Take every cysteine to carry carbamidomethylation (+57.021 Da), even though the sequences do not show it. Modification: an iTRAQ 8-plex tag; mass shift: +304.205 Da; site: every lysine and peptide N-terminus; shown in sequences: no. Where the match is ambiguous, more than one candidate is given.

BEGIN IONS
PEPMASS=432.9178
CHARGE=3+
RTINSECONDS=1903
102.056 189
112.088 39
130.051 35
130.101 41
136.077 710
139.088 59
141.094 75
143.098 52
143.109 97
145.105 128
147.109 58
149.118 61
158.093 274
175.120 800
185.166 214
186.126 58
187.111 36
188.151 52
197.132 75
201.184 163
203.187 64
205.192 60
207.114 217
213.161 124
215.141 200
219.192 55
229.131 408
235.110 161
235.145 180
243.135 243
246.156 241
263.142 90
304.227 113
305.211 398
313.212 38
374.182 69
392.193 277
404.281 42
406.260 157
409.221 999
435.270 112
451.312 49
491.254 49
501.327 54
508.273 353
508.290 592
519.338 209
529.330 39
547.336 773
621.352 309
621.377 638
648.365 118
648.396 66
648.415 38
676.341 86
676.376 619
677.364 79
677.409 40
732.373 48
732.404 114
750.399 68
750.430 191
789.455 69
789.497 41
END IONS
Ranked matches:
  ELELVYAR (0.99)
Chemical formula: C52[13C]7H97N14[15N]O17
Theoretical neutral mass: 1295.7392 Da
Precursor error: -5.9 ppm
Explained intensity: 75%
Cleavages seen: 6 of 7
Order not fixed by the main ion series: E1-L2
Matched peaks:
  102.056 imm. E
  112.088 imm. R-17
  136.077 imm. Y
  158.093 y1-17
  175.120 y1
  185.166 internal LV-28
  207.114 internal YA-28
  213.161 internal LV
  215.141 internal LE-28
  229.131 y2-17
  235.110 internal YA
  235.145 internal VY-28
  243.135 internal LE
  246.156 y2
  263.142 internal VY
  305.211 tag ion
  392.193 y3-17
  406.260 a1
  409.221 y3
  491.254 y4-17
  508.290 y4
  519.338 a2
  529.330 b2-18
  547.336 b2
  621.377 y5
  648.396 a3
  676.376 b3
  732.404 y6-18
  789.455 b4

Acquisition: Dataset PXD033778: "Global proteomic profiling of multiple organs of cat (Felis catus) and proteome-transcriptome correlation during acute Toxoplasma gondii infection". The sample material stems from Felis catus. Sample details: time: 7 days post-infection. Cleaved with trypsin. These spectra were measured on TripleTOF 5600.